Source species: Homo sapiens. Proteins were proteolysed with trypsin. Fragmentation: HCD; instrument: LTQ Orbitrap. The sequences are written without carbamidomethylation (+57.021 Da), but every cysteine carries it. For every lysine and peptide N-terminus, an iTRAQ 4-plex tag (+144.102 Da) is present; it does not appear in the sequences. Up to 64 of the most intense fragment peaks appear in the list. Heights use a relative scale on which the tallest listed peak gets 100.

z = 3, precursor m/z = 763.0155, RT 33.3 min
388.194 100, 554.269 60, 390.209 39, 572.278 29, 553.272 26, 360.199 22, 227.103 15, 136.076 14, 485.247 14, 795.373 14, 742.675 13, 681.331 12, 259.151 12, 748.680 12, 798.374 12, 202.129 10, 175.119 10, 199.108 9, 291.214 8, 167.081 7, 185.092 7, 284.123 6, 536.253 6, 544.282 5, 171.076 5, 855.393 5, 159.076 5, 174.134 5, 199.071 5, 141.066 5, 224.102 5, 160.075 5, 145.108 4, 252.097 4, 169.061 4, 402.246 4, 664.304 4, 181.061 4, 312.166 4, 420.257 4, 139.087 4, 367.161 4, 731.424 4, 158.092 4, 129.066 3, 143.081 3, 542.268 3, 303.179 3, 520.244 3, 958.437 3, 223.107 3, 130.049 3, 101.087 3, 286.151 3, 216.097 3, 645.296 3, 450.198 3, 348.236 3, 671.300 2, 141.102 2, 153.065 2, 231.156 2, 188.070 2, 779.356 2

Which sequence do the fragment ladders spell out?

The precursor appears at m/z 763.0155 with charge 3+; its neutral mass is 2286.025 Da.

From the C-terminus, the y series, with water plus one proton (19.018) as its origin:
y1 175.119: +156.101 = R
y2 303.179: +128.060 = Q
y3 390.209: +87.030 = S
y4 553.272: +163.063 = Y
y5 681.331: +128.059 = Q
y6 795.373: +114.042 = N
y7 958.437: +163.064 = Y
From the final y ion to the whole peptide (MH+): 1328.59 = a gap (residues unknown)

b ladder (N-terminus first), start = proton (1.007):
b1 202.129: +201.122 = G with the terminal +144.10
b2 259.151: +57.022 = G
b3 388.194: +129.043 = E
b4 485.247: +97.053 = P
b5 572.278: +87.031 = S
b7 798.374: +226.096 = possibly E + P
b8 855.393: +57.019 = G

Given the precursor mass, the b ion at 855.393 and the y ion at 958.437 break bonds that are 474.21 apart: a gap (residues unknown)

From these steps alone: GGEPS<gap 226.096>G<gap 474.21>YNQYSQR.

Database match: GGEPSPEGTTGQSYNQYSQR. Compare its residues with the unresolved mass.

226.096 = PE (calculated 226.095)
474.21 = TTGQS (calculated 474.207)
Whole peptide: calculated 2286.027 Da, measured 2286.025.

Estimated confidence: 0.99
Peak assignments: 136.076 = immonium Y; 141.066 = internal GT-H2O; 145.108 = cleaved tag; 158.092 = y1-NH3; 159.076 = internal GT; 167.081 = internal PS-H2O; 174.134 = a1; 175.119 = y1; 185.092 = internal PS; 199.108 = internal EP-CO; 202.129 = b1; 216.097 = internal QS; 227.103 = internal EP; 231.156 = a2; 259.151 = b2; 284.123 = internal GEP; 286.151 = y2-NH3; 303.179 = y2; 360.199 = a3; 388.194 = b3; 390.209 = y3; 485.247 = b4; 544.282 = a5; 553.272 = y4; 554.269 = b5-H2O; 572.278 = b5; 664.304 = y5-NH3; 681.331 = y5; 795.373 = y6; 798.374 = b7; 855.393 = b8; 958.437 = y7